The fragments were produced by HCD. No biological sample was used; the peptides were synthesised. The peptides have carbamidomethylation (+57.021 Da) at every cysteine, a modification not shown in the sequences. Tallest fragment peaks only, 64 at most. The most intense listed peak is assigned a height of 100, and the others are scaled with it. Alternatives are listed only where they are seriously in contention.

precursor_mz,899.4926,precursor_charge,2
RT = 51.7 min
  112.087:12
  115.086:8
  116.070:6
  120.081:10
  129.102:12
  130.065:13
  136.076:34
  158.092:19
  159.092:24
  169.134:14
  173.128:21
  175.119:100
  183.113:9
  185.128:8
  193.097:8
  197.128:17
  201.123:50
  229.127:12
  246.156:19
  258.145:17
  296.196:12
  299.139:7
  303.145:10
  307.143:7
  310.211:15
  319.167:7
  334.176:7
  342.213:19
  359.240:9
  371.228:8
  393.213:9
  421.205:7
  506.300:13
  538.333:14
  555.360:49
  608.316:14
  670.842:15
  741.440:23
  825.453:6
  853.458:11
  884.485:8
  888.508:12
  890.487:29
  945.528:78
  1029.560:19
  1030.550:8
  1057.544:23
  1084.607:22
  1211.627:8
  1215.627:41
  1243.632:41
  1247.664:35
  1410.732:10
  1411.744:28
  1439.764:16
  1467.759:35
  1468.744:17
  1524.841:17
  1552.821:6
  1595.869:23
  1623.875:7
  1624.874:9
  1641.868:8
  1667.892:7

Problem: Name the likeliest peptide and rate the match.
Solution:
  LSLGYYRGFWPVLAR (secure)

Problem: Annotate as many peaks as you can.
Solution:
| m/z | ion |
|---|---|
| 175.119 | y1 |
| 246.156 | y2 |
| 359.240 | y3 |
| 555.360 | y5 |
| 741.440 | y6 |
| 888.508 | y7 |
| 945.528 | y8 |
| 201.123 | b2 |
| 371.228 | b4 |
| 853.458 | b7 |
| 1057.544 | b9 |
| 1243.632 | b10 |
| 670.842 | b11++ |
| 1552.821 | b13 |
| 1623.875 | b14 |
| 158.092 | y1-NH3 |
| 229.127 | y2-NH3 |
| 342.213 | y3-NH3 |
| 538.333 | y5-NH3 |
| 1084.607 | y9-NH3 |
| 1247.664 | y10-NH3 |
| 1410.732 | y11-NH3 |
| 1467.759 | y12-NH3 |
| 183.113 | b2-H2O |
| 296.196 | b3-H2O |
| 173.128 | a2 |
| 1215.627 | a10 |
| 1524.841 | a13 |
| 1595.869 | a14 |
| 890.487 | precursor-H2O++ |
| 169.134 | int(PV-CO) |
| 185.128 | int(LA) |
| 197.128 | int(PV) |
| 258.145 | int(SLG) |
| 310.211 | int(PVL) |
| 334.176 | int(LGY) |
| 421.205 | int(SLGY) |
| 112.087 | imm R-NH3 |
| 120.081 | imm F |
| 136.076 | imm Y |
| 159.092 | imm W |
| 1624.874 | b14 isotope |

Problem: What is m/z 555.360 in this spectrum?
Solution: At m/z 555.360 the ion is y5, which denotes the last 5 residues (PVLAR), charge 1+.

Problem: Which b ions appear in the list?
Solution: b2, b4, b7, b9, b10, b11, b13 and b14.